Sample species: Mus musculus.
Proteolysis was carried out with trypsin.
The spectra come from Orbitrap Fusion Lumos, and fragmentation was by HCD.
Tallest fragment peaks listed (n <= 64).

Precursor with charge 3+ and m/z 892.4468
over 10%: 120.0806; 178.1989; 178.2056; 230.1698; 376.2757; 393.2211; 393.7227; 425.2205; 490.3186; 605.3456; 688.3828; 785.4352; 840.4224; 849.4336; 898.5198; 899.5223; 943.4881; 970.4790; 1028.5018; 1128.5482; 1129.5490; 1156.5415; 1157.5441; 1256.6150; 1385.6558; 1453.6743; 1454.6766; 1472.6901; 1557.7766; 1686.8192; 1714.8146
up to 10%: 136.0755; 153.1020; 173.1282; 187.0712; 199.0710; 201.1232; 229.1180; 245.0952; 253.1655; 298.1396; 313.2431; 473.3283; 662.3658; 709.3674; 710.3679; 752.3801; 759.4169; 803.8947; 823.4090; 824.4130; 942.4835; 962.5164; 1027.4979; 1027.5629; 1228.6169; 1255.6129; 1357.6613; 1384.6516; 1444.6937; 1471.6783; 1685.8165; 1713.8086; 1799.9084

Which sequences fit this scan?
IREYFGGFGEVESIELPM[Oxidation]DNK[TMT6plex], 0.99

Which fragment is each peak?
120.0806 F immonium | 136.0755 Y immonium | 230.1698 whole tag | 253.1655 b2-17 | 376.2757 y1 | 393.2211 y5-64(2+) | 425.2205 y5(2+) | 490.3186 y2 | 605.3456 y3 | 688.3828 y4-64 | 709.3674 b5 | 752.3801 y4 | 785.4352 y5-64 | 823.4090 b7 | 824.4130 b7 iso1 | 849.4336 y5 | 898.5198 y6-64 | 899.5223 y6-64 iso1 | 942.4835 a8 | 962.5164 y6 | 970.4790 b8 | 1027.4979 b9 | 1027.5629 y7-64 | 1128.5482 a10 | 1156.5415 b10 | 1157.5441 b10 iso1 | 1255.6129 b11 | 1256.6150 b11 iso1 | 1384.6516 b12 | 1453.6743 b13-18 | 1471.6783 b13 | 1685.8165 a15 | 1686.8192 a15 iso1 | 1713.8086 b15

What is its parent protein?
Heterogeneous nuclear ribonucleoprotein D0 (Hnrnpd, Q60668), residues 198 to 218.

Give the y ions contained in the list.
y1, y2, y3, y4, y5 and y6.

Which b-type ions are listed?
b5, b7, b8, b9, b10, b11, b12, b13 and b15.

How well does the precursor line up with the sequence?
From the calculated m/z, 892.4457, an error of +1.3 ppm follows.